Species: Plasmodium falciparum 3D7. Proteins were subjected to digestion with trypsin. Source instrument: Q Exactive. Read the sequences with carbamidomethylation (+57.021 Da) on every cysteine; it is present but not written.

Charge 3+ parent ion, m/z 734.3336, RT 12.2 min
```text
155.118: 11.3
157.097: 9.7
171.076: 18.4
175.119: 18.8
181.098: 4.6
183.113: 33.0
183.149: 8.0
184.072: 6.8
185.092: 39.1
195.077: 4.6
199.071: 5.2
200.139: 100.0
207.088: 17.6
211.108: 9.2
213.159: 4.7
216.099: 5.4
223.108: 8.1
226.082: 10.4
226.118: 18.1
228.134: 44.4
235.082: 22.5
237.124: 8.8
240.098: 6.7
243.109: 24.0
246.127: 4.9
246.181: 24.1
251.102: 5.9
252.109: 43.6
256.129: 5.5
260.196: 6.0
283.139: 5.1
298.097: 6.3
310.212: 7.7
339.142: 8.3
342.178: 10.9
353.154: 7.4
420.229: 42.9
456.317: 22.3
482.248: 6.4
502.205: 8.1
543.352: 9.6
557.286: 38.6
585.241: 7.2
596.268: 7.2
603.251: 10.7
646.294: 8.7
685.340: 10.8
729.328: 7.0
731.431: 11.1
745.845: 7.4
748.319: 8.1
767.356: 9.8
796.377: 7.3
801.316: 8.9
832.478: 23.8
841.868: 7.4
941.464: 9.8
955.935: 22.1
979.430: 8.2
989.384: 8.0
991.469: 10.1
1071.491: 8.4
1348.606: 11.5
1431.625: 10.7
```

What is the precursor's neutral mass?
2199.979 Da, from (m/z − 1.00728) × 3.

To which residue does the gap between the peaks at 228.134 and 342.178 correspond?
Gap 114.044: asparagine (N), residue mass 114.043.

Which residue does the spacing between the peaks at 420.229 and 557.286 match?
Subtraction gives 137.057, which matches the residue mass of histidine (H) (137.059).

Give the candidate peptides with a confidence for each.
NLNINHM[Oxidation]DYEQQQHCIK
Certainty: 99%

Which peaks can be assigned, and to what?
a2 (200.139), b2 (228.134), y3 (420.229), y4 (557.286), y10 (1348.606), b3 (342.178), y5 (685.340), y11-CH4SO (1431.625), y7 (941.464), b2-NH3 (211.108), y11++ (748.319), y6-NH3 (796.377), y2 (260.196)